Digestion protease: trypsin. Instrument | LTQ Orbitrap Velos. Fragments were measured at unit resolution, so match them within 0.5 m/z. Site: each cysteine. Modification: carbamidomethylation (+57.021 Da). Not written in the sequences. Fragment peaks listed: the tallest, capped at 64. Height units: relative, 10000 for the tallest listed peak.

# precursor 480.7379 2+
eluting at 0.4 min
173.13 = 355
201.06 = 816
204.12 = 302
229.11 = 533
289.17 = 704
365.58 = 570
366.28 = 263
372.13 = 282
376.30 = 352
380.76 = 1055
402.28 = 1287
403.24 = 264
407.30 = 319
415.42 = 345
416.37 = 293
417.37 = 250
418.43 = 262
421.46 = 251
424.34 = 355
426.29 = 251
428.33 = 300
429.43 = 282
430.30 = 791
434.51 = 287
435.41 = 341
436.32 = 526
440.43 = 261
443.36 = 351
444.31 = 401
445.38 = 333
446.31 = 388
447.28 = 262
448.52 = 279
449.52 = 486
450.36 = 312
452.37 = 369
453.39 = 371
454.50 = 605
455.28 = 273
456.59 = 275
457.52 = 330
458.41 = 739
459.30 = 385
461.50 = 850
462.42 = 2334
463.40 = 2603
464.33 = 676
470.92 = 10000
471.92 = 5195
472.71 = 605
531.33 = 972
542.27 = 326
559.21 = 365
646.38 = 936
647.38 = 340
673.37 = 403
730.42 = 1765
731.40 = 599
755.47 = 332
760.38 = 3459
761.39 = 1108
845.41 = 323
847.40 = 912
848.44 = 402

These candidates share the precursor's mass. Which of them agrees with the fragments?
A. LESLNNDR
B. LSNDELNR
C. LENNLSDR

The answer is B.

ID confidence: 0.99
Interpreted peaks: [(173.13, "a2"), (201.06, "b2"), (289.17, "y2"), (380.76, "y6++"), (402.28, "y3"), (403.24, "y3 isotope"), (430.30, "b4"), (531.33, "y4"), (542.27, "b5-NH3"), (559.21, "b5"), (646.38, "y5"), (647.38, "y5 isotope"), (760.38, "y6"), (761.39, "y6 isotope"), (847.40, "y7"), (848.44, "y7 isotope")]